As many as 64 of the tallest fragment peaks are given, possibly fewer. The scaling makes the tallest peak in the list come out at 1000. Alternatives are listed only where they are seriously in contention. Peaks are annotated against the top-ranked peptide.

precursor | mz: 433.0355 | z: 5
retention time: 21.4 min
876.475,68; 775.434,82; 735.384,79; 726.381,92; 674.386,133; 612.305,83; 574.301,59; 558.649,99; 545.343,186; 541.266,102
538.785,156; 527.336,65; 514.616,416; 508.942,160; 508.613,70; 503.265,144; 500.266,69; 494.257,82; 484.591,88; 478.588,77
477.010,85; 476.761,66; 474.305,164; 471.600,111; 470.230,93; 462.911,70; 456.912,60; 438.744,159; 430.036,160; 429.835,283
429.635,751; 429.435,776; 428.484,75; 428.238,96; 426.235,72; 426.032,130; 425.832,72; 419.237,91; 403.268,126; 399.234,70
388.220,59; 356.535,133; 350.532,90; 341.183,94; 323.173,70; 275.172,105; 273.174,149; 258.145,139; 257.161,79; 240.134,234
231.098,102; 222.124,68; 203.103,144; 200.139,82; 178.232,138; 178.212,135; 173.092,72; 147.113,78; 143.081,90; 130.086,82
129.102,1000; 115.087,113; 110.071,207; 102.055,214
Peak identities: 102.055: a1, 115.087: int(AA-CO), 129.102: y1-H2O, 130.086: y1-NH3, 143.081: int(AA), 147.113: y1, 200.139: int(AK), 203.103: int(TT), 231.098: int(TE), 240.134: b2-H2O, 257.161: y2-H2O, 258.145: b2, 273.174: y5 2+, 275.172: y2, 341.183: b3-H2O, 388.220: y7 2+, 399.234: int(AAKQ), 403.268: y3, 429.435: precursor-H2O 5+, 429.635: precursor-NH3 5+, 429.835: precursor-NH3 5+ 13C, 430.036: precursor-NH3 5+ 13C2, 438.744: y8 2+, 462.911: b13 3+, 470.230: b4-H2O, 474.305: y4, 494.257: y9-H2O 2+, 503.265: y9 2+, 538.785: y10 2+, 541.266: b5-H2O, 545.343: y5, 558.649: y16 3+, 574.301: y11 2+, 612.305: b6-H2O, 674.386: y6, 735.384: b14-H2O 2+, 775.434: y7, 876.475: y8
Interpretation: EKTEAAKQKAAETTEAAKQK (high, 99%)
Molecular formula: C90H157N27O34
Theoretical neutral mass: 2160.1386 Da
Bond coverage: 13 of 19
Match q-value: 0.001
Observed mass: 2160.141 Da
Residues whose order the peaks leave open: E1-K2, T3-E4, A5-K9

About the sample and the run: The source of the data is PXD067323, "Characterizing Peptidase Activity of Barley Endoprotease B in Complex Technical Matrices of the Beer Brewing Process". Species in the dataset: Hordeum vulgare subsp. vulgare and Komagataella phaffii. Note that the peptides were measured with no protease digestion. These are HCD spectra acquired on Orbitrap Fusion Lumos.